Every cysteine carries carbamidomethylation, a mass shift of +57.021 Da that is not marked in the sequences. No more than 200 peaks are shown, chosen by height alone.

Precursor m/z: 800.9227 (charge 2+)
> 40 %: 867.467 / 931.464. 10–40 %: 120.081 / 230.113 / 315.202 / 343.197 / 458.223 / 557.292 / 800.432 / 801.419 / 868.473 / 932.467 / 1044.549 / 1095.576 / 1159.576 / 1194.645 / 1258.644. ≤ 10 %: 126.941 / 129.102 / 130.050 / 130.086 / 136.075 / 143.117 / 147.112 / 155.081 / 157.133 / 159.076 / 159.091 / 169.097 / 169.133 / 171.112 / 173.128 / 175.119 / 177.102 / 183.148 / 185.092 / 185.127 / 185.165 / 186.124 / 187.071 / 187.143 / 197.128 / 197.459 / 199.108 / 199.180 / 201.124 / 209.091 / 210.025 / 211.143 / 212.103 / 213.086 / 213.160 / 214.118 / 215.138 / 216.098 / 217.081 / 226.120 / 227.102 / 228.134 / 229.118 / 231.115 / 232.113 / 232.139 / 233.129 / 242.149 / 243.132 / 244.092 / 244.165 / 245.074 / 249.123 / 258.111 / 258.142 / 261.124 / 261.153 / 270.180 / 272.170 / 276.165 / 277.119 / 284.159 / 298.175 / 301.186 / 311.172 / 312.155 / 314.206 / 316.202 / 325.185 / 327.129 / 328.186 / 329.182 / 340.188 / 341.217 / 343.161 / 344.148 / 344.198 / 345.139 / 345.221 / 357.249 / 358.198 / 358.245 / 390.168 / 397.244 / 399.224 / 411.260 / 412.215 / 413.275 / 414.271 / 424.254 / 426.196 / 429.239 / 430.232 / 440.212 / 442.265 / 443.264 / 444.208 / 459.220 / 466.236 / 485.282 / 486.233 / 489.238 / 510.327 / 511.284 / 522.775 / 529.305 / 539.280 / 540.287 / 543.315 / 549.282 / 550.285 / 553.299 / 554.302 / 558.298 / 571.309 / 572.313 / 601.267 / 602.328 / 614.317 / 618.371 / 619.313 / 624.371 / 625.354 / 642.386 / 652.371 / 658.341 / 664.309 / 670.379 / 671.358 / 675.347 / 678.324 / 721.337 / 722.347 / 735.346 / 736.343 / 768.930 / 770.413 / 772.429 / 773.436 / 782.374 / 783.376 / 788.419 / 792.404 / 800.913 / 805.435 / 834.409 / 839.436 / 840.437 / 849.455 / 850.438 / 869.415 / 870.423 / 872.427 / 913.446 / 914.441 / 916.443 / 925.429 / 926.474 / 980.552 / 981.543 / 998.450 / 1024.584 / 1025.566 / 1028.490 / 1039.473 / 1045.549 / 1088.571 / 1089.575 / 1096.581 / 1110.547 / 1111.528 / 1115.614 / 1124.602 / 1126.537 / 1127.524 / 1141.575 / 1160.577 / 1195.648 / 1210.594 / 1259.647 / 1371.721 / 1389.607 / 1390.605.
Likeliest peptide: unassigned

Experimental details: The sample was digested using trypsin. Tandem mass spectra were obtained by HCD.